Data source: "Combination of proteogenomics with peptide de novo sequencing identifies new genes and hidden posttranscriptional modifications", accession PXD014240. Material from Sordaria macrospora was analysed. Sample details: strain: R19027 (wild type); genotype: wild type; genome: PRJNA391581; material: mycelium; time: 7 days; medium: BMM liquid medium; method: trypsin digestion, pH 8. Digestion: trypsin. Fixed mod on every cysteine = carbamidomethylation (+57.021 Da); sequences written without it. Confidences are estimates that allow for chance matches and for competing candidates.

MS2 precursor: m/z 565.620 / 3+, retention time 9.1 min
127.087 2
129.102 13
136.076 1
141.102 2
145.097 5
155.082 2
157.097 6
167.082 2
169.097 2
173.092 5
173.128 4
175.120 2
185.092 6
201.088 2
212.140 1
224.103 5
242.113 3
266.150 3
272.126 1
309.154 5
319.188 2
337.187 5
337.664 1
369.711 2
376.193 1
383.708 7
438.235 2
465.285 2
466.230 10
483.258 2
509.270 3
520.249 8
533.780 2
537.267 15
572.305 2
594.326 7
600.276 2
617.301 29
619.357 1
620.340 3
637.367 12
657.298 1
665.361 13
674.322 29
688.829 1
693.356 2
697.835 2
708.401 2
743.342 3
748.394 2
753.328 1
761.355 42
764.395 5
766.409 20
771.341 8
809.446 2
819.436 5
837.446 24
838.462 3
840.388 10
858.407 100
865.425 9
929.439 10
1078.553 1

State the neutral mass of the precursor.
1693.838 Da, found by subtracting 1.00728 from the m/z and multiplying the difference by 3.

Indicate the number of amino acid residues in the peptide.
Residues: 18.

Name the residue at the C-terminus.
R = arginine.

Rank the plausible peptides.
- TAKPPAAEAPSGPSGSNR, 99%

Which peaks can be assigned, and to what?
PA-CO internal 141.10
a2 145.10
b2-H2O 155.08
PS-CO internal 157.10
PS-H2O internal 167.08
PA internal 169.10
b2 173.09
y1 175.12
PS internal 185.09
AE internal 201.09
PSG-H2O internal 224.10
PSG internal 242.11
PPA internal 266.15
AAE internal 272.13
y6^2 309.15
b7^2 319.19
PPAA internal 337.19
y7^2 337.66
y3 376.19
b8^2 383.71
PPAAE internal 466.23
y5 520.25
PPAAEA internal 537.27
y6-NH3 600.28
y6 617.30
b7-H2O 619.36
b7-NH3 620.34
b7 637.37
y7-NH3 657.30
y7 674.32
y15-H2O^2 688.83
y15^2 697.84
y8-H2O 743.34
b8-H2O 748.39
y8 761.36
b8 766.41
b9-H2O 819.44
b9 837.45
y9-H2O 840.39
y9 858.41
y10 929.44
b12 1078.55